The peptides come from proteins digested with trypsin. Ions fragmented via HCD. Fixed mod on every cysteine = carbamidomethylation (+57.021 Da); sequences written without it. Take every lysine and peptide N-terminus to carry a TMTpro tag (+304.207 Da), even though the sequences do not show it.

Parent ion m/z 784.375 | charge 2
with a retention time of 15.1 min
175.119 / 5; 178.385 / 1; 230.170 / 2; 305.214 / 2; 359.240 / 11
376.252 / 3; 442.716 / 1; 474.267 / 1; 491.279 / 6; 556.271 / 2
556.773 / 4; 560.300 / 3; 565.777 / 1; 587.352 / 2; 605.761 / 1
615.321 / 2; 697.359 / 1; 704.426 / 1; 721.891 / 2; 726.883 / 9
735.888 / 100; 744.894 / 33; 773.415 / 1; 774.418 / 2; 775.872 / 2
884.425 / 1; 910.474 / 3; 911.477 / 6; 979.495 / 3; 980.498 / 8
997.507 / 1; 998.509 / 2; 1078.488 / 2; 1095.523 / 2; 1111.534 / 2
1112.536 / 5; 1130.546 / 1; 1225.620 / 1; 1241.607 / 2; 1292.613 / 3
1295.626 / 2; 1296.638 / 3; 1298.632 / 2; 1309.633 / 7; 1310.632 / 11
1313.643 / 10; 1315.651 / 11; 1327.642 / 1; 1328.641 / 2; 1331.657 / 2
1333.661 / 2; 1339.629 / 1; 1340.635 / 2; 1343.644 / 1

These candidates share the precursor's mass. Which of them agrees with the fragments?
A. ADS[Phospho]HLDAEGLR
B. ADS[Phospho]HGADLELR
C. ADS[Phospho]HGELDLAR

Best fit: C
b and y ions that find a matching peak: 6 for A, 5 for B and 8 for C.

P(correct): 0.99
Peak labels: 175.119 y(1)+ | 305.214 whole tag | 359.240 y(3)+ | 376.252 b(1)+ | 474.267 y(4)+ | 491.279 b(2)+ | 556.271 b(8)-H3PO4++ | 560.300 b(3)-H3PO4+ | 587.352 y(5)+ | 697.359 b(4)-H3PO4+ | 773.415 y(7)+ | 910.474 y(8)+ | 979.495 y(9)-H3PO4+ | 1111.534 b(8)-H3PO4+